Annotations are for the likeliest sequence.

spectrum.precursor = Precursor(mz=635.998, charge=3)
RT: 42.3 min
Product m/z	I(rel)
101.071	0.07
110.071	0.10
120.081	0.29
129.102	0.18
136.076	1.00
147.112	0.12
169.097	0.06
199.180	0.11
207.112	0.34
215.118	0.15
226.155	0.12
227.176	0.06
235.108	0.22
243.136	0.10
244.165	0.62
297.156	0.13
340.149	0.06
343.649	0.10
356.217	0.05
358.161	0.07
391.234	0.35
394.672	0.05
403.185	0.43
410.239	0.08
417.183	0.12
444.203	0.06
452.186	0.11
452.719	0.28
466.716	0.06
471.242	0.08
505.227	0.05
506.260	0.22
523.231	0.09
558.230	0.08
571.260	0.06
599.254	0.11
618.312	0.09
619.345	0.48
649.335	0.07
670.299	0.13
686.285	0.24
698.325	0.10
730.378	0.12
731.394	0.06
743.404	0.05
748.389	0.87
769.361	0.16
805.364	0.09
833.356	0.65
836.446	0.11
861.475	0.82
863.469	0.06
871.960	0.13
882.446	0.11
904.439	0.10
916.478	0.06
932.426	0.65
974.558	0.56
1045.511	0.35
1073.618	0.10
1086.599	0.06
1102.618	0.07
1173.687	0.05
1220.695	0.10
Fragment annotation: 101.07 imm(Q) | 110.07 imm(H) | 120.08 imm(F) | 129.10 y1-H2O | 136.08 imm(Y) | 147.11 y1 | 199.18 internal-LL-CO | 207.11 a2 | 226.16 y2-H2O | 227.18 internal-LL | 235.11 b2 | 243.14 internal-LE | 244.17 y2 | 340.15 internal-ELD-H2O | 343.65 b6++ | 356.22 internal-LLE | 358.16 internal-ELD | 391.23 y3 | 417.18 b7++ | 452.19 internal-ADHQ | 466.72 b8++ | 471.24 internal-LELD | 505.23 internal-ELDF | 506.26 y4 | 558.23 b5 | 619.35 y5 | 686.29 b6 | 730.38 y6-H2O | 743.40 y12++ | 748.39 y6 | 805.36 a7 | 833.36 b7 | 836.45 y14++ | 861.48 y7 | 871.96 y15++ | 932.43 b8 | 974.56 y8 | 1045.51 b9 | 1073.62 y9 | 1220.70 y10
Interpretation: YAADHQFVLLELDFPK, 99%
PTMs: none
Molecular formula: C91H132N20O25
Calculated mass: 1904.9672 Da
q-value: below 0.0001
Protein: Thioredoxin domain (Amuc_1841, B2UN47)
Residues: 73-88
Species: Akkermansia muciniphila
Order not fixed by the main ion series: A3-D4

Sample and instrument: The sample was taken from Akkermansia muciniphila ATCC BAA-835. Conditions of this sample: strain: MucT (ATCC BAA-835); material: cells; medium: basal medium; treatment: vehicle control; time: 21 h. The protease here was trypsin. The instrument was Orbitrap Exploris 480, and the fragmentation method was HCD.